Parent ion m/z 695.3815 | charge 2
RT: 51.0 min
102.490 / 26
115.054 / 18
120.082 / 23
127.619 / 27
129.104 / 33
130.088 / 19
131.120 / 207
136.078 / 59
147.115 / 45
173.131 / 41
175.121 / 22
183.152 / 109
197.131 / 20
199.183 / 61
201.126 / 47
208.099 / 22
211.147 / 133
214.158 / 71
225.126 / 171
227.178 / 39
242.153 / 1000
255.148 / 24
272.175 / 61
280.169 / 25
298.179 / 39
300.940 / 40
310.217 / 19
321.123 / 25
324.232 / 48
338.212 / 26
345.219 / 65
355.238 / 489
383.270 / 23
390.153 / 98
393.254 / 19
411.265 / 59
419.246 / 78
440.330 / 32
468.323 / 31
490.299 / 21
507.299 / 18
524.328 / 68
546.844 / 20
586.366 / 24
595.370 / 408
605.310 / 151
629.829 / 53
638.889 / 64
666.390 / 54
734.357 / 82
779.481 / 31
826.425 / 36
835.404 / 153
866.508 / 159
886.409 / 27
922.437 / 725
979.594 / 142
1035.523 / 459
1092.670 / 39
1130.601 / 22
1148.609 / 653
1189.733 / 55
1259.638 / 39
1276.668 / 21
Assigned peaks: [(175.121, "y1 +R"), (272.175, "y2 +P"), (419.246, "y3 +F"), (605.310, "y5 +GE"), (734.357, "y6 +E"), (835.404, "y7 +T"), (922.437, "y8 +S"), (1035.523, "y9 +I"), (1148.609, "y10 +L"), (1276.668, "y11 +Q"), (242.153, "b2 +IQ"), (355.238, "b3 +L"), (468.323, "b4 +I"), (255.148, "y2-NH3"), (1130.601, "y10-H2O"), (1259.638, "y11-NH3"), (629.829, "y11-H2O 2+"), (225.126, "b2-NH3"), (338.212, "b3-NH3"), (214.158, "a2"), (440.330, "a4"), (199.183, "LI-CO internal"), (227.178, "LI internal"), (120.082, "immonium F")]
Interpretation: IQLISTEGEFPR (near certain)
Formula: C62H100N16O20
Calculated mass: 1388.7300 Da
Precursor mass error: +13.3 ppm
Explained intensity: 65%
Bonds covered: 10 of 11
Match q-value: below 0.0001
Neutral mass: 1388.748 Da
Likely co-fragmented peptide: LSPLLSIYKVEK, 2+, precursor 695.43. Ions: y1 147.115, b2 201.126, b3 298.179, b4 411.265, y5 666.390, y6 779.481, y7 866.508, y8 979.594, y10 1189.733

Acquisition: Sample details: material: bacterial cells; medium: meat simulation medium; time: exponential growth phase. Protease for the digest: trypsin. For these measurements the instrument was Q Exactive HF-X and fragmentation was done by HCD.